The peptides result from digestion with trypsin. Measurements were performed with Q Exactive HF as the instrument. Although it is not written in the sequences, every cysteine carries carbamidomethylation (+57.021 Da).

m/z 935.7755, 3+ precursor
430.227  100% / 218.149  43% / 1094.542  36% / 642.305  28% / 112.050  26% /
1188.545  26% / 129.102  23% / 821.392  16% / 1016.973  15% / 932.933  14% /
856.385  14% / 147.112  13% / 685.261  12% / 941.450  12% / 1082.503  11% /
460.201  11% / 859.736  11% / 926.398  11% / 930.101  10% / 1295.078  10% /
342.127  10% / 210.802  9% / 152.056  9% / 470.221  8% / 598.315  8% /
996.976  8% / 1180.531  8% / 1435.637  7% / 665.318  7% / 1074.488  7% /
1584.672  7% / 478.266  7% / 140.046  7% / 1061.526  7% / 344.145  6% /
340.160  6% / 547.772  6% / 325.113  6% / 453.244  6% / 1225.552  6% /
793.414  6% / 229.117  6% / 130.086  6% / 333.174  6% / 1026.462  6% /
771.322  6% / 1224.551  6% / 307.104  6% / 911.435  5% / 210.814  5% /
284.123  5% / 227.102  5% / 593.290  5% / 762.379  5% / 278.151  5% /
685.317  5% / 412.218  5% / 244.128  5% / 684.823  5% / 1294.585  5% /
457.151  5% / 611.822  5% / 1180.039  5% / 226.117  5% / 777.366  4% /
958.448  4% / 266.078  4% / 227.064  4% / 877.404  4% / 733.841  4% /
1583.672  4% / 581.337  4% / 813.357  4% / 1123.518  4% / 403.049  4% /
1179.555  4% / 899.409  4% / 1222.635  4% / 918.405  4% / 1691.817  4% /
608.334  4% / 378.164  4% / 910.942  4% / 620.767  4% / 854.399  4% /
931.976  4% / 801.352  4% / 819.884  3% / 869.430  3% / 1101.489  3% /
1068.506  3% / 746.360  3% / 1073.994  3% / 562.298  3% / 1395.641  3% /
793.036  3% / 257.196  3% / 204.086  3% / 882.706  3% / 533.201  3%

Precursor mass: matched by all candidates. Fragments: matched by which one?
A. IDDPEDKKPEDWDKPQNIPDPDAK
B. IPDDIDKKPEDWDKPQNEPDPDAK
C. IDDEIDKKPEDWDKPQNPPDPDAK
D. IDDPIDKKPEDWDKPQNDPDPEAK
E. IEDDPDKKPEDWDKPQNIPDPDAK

A, namely IDDPEDKKPEDWDKPQNIPDPDAK.

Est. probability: 99%
What each peak is: y1-H2O 129.102, y1-NH3 130.086, y1 147.112, y2 218.149, int(PQ) 226.117, int(PE) 227.102, b2 229.117, int(DK) 244.128, int(KK) 257.196, int(PDA) 284.123, y3 333.174, int(PQN) 340.160, int(DPE) 342.127, b3 344.145, y4-H2O 412.218, y4 430.227, int(PQNI) 453.244, int(DDPE) 457.151, int(PEDK) 470.221, y10 2+ 547.772, int(PEDKK) 598.315, y11 2+ 611.822, y6 642.305, int(PQNIPD) 665.318, b6 685.261, y13 2+ 762.379, int(PEDWDK) 771.322, b7 813.357, y14 2+ 819.884, y21 3+ 821.392, b14 2+ 856.385, y22 3+ 859.736, y8 869.430, precursor-NH3 3+ 930.101, y16 2+ 932.933, b8 941.450, y17 2+ 996.976, b18-NH3 2+ 1073.994, b18-NH3 2+ isotope 1074.488, b18 2+ 1082.503, y10 1094.542, b20-NH3 2+ 1180.039, b20-NH3 2+ isotope 1180.531, b20 2+ 1188.545, y11 1222.635, b22 2+ 1294.585, b22 2+ isotope 1295.078, b13 1583.672, b13 isotope 1584.672